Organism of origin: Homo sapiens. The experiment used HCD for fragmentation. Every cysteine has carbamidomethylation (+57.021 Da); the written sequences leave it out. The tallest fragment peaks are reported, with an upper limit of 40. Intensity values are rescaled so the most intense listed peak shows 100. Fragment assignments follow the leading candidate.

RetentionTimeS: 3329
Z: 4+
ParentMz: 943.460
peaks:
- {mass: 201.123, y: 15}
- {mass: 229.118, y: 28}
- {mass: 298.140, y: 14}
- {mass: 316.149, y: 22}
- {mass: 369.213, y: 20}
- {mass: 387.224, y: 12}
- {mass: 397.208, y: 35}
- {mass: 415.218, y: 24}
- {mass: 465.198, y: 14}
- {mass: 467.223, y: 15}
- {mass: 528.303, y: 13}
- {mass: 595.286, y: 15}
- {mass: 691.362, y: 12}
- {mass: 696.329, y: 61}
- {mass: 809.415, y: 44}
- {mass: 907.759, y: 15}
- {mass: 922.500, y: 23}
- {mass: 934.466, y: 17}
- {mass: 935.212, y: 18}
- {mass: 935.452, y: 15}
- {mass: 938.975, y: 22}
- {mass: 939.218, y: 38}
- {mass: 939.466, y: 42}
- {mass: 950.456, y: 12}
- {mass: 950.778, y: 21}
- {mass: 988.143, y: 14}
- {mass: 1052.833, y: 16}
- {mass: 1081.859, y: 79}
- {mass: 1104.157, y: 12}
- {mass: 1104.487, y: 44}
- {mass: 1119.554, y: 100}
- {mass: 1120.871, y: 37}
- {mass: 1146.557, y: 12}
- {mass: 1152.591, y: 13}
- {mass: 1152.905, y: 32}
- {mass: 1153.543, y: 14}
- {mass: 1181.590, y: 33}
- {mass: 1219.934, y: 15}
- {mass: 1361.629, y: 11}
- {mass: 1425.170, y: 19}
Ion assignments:
467.223  y3+ +YER
595.286  y4+ +Q
298.140  y4++
696.329  y5+ +T
809.415  y6+ +L
922.500  y7+ +L
1052.833  y25+++
1081.859  y26+++ +S
1119.554  y27+++ +L
1152.591  y28+++ +V
1181.590  y29+++ +S
1219.934  y30+++ +D
229.118  b2+ +LD
316.149  b3+ +S
415.218  b4+ +V
528.303  b5+ +L
907.759  b23+++
1425.170  b24++ +Q
950.456  b24+++
988.143  b25+++ +L
397.208  b4-H2O+
201.123  a2+
387.224  a4+
938.975  prec-H2O++++
939.218  prec-NH3++++
939.466  prec-NH3++++ M+1
Top candidate: LDSVLSENQEHEVELELLREDNEQLLTQYER
Confidence: highly likely, 90%
Also possible: nothing close
Modifications: none; Formula: C160H256N44O61; Intensity explained: 73%; Bond coverage: 12 of 30